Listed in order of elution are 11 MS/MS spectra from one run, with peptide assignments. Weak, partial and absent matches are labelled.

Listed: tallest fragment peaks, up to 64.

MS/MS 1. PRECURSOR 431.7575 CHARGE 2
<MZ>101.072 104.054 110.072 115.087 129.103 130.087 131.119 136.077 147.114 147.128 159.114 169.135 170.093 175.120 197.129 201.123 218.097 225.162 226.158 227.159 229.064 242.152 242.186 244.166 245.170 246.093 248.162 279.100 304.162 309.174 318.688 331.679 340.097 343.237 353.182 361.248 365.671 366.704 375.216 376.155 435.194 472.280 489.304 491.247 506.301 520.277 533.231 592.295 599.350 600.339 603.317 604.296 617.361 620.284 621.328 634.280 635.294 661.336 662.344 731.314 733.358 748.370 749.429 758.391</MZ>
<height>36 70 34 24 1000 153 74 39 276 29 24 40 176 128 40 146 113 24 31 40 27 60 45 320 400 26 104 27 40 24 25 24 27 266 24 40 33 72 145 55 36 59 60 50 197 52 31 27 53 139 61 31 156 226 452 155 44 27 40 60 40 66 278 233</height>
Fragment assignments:
| m/z | ion |
|---|---|
| 147.114 | y1 |
| 343.237 | y3 |
| 506.301 | y4 |
| 621.328 | y5 |
| 749.429 | y6 |
| 375.216 | y6^2 |
| 242.186 | b2 |
| 520.277 | b4 |
| 309.174 | b5^2 |
| 129.103 | y1-18 |
| 130.087 | y1-17 |
| 603.317 | y5-18 |
| 604.296 | y5-17 |
| 366.704 | y6-17^2 |
| 225.162 | b2-17 |
| 376.155 | int(DYP) |
| 136.077 | imm(Y) |
Peptide candidates:
- LKDYPVK, probability 0.95
Mods: none; Calculated monoisotopic mass: 861.4960 Da; Backbone bonds with an ion: 6 of 6; Protein: Cobalamin (Vitamin B12)-binding domain protein (DEACI_2060, A0A8S0WNL6); Precursor neutral mass: 861.500 Da

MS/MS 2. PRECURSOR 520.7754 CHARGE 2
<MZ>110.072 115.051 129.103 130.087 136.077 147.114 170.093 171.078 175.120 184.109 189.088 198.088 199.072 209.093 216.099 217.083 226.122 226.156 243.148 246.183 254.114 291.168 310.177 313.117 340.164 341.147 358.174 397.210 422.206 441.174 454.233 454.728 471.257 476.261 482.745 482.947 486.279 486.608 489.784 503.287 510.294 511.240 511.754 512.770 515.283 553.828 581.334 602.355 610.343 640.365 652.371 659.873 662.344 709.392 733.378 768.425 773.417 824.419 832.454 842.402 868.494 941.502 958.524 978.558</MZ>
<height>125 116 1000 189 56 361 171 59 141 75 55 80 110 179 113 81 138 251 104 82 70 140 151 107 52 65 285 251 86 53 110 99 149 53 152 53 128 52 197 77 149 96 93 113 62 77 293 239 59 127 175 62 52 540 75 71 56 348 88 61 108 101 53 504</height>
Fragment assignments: no ion series assigned
Peptide candidates: not identified
Precursor neutral mass: 1039.536 Da
Part of the spectrum fits: GGTDGAALSYK, charge 2, m/z 520.26; its peaks: b2 115.051, y1 147.114, b3 216.099, y2 310.177, y3 397.210, y4 510.294, y6 652.371, y7 709.392, y8 824.419

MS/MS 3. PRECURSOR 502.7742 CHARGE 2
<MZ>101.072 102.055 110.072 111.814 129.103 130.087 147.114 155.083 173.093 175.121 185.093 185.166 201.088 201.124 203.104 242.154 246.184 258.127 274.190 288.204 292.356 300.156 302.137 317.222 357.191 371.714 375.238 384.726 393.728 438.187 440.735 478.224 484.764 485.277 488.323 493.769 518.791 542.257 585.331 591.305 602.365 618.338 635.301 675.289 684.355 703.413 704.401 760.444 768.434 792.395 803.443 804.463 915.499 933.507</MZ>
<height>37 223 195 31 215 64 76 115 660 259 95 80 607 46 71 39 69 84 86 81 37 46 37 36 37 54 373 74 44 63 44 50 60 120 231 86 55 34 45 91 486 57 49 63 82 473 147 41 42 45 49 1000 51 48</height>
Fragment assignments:
| m/z | ion |
|---|---|
| 147.114 | y1 |
| 478.224 | y4 |
| 591.305 | y5 |
| 803.443 | y7 |
| 201.088 | b2 |
| 300.156 | b3 |
| 129.103 | y1-18 |
| 130.087 | y1-17 |
| 173.093 | a2 |
| 493.769 | precursor-17^2 |
| 102.055 | imm(E) |
Peptide candidates:
- AEVIISDEK picked at isotope +1, probability 0.40
Precursor neutral mass: 1003.534 Da (M+1 peak)

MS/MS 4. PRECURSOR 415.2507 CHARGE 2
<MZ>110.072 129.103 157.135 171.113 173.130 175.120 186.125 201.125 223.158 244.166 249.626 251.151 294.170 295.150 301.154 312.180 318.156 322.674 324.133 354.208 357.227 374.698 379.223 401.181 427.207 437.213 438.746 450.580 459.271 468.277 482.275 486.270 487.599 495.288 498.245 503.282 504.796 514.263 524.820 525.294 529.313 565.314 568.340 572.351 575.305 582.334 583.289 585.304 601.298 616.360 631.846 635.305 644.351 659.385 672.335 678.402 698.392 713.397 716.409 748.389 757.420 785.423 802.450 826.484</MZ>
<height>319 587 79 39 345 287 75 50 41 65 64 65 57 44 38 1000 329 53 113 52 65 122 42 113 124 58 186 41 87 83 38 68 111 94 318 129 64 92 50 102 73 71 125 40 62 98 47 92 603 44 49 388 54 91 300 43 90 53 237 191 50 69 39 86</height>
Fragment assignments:
| m/z | ion |
|---|---|
| 175.120 | y1 |
| 459.271 | y4 |
| 572.351 | y5 |
| 659.385 | y6 |
| 716.409 | y7 |
| 171.113 | b2 |
| 698.392 | y7-18 |
Peptide candidates:
- IGSLLNGR, probability 0.85
Mods: none; Calculated monoisotopic mass: 828.4818 Da; Backbone bonds with an ion: 5 of 7; Protein: PRC-barrel domain protein (DEACI_0527, A0A8S0VVP1); Precursor neutral mass: 828.487 Da
Another precursor seems to contribute: SLREDALKLHADHR, charge 4, m/z 415.98; its peaks: b2 201.125, y2 312.180, b3 357.227, y3 427.207, b4 486.270, y4 498.245, b5 601.298, y5 635.305, b6 672.335, y6 748.389, b7 785.423

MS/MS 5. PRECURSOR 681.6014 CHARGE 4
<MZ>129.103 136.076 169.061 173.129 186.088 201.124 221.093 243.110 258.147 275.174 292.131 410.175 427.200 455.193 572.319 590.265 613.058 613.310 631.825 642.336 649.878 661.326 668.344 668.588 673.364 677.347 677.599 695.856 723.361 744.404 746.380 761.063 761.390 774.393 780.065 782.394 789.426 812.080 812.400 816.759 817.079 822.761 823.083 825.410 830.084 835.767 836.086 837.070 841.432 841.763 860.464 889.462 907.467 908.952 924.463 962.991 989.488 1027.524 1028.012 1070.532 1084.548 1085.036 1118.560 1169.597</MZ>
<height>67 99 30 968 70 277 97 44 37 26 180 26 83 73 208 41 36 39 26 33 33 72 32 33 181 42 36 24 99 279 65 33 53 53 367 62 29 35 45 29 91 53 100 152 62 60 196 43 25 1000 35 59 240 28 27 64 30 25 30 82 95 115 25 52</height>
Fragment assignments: no ion series assigned
Peptide candidates: unknown
Precursor neutral mass: 2722.376 Da
Part of the spectrum fits: YGAYYATPAQTR, charge 2, m/z 681.33; its peaks: b2 221.093, b3 292.131, b4 455.193, y5 572.319, y6 673.364, y7 744.404, y8 907.467, y9 1070.532

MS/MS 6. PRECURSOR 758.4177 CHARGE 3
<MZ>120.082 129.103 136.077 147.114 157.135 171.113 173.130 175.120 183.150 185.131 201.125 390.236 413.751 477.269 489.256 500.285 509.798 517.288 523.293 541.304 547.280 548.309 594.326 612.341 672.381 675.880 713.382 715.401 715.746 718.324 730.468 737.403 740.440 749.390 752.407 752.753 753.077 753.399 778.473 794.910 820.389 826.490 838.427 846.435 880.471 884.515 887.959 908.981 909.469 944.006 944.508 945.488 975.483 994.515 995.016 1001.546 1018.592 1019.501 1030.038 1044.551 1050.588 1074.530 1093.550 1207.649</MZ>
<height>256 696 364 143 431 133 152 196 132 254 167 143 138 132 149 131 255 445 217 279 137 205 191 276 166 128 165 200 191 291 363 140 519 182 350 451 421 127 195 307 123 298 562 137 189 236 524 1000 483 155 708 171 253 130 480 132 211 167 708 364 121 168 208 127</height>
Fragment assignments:
| m/z | ion |
|---|---|
| 175.120 | y1 |
| 826.490 | y7 |
| 413.751 | y7^2 |
| 778.473 | y13^2 |
| 884.515 | y15^2 |
| 718.324 | b6 |
| 1093.550 | b9 |
| 547.280 | b9^2 |
| 752.407 | precursor-18^3 |
| 752.753 | precursor-17^3 |
| 136.077 | imm(Y) |
Peptide candidates:
- EGYRPDYVLLLQPTSPLRR, probability 0.40
Precursor neutral mass: 2272.231 Da

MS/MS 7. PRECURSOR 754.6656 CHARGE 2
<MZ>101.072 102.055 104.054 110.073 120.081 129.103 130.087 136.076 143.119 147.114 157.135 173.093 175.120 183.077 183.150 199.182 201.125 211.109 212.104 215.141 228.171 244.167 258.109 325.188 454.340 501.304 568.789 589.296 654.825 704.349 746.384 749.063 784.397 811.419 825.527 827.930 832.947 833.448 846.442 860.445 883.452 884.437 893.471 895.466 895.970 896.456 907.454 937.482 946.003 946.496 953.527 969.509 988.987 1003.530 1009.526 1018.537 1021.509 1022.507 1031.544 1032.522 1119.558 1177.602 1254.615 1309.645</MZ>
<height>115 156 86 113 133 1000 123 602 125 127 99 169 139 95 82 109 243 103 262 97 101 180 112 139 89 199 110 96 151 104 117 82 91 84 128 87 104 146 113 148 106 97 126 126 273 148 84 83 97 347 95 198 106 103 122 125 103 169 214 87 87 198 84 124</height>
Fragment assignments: no ion series assigned
Peptide candidates: unidentified
Precursor neutral mass: 1507.317 Da

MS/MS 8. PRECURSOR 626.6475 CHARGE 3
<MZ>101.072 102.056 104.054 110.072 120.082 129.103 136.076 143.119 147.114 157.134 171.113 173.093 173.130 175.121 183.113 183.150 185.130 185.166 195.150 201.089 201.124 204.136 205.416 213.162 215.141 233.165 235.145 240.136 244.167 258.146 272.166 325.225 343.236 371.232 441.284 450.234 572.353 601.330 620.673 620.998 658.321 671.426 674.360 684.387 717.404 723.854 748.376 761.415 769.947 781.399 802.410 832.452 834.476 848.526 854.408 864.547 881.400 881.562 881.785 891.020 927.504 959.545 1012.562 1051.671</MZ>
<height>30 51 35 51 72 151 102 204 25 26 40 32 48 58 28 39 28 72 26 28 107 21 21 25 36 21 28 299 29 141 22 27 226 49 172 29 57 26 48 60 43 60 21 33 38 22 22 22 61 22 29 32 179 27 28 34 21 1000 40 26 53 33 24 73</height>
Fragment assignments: no ion series assigned
Peptide candidates: unassigned
Precursor neutral mass: 1876.921 Da

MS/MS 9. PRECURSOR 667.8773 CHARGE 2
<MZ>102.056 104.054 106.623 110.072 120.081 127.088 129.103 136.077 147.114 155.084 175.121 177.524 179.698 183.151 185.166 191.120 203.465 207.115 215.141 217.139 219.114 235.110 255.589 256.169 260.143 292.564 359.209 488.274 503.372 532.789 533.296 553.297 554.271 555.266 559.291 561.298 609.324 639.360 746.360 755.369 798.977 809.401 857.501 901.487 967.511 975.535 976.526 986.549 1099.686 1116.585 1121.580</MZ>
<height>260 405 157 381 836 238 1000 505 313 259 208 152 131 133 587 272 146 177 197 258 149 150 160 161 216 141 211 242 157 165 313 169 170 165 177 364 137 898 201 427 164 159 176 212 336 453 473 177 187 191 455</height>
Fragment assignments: no ion series assigned
Peptide candidates: unidentified
Precursor neutral mass: 1333.740 Da

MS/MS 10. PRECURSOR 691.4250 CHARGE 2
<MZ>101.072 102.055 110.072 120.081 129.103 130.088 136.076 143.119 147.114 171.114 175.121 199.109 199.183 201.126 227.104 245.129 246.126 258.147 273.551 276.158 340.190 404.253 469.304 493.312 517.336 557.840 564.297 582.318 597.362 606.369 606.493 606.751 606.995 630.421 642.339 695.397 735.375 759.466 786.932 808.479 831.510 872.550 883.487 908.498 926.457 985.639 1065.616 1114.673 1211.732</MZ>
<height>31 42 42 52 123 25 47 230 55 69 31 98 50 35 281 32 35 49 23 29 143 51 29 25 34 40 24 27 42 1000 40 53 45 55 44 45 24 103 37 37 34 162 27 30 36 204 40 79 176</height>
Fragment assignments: no ion series assigned
Peptide candidates: no confident match
Precursor neutral mass: 1380.835 Da

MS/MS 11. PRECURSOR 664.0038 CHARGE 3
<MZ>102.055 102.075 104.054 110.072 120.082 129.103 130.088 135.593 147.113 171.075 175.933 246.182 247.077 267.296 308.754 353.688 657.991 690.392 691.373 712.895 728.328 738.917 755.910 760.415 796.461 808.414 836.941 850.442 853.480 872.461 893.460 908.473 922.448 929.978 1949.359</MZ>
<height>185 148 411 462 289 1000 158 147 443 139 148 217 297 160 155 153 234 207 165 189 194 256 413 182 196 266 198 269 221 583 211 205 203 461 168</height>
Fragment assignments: no ion series assigned
Peptide candidates: not identified
Precursor neutral mass: 1988.990 Da

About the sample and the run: Origin (species): Acididesulfobacillus acetoxydans. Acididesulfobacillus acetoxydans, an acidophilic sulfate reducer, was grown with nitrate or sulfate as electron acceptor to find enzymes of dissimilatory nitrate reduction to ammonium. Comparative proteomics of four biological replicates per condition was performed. Conditions of this sample: strain: DSM 29876; material: cells; medium: anoxic basal medium with glycerol and yeast extract; time: mid-exponential phase; treatment: nitrate as electron acceptor (20 mM nitrate). Protease for the digest: trypsin. Precursors were fragmented using HCD; instrument: Orbitrap Exploris 480.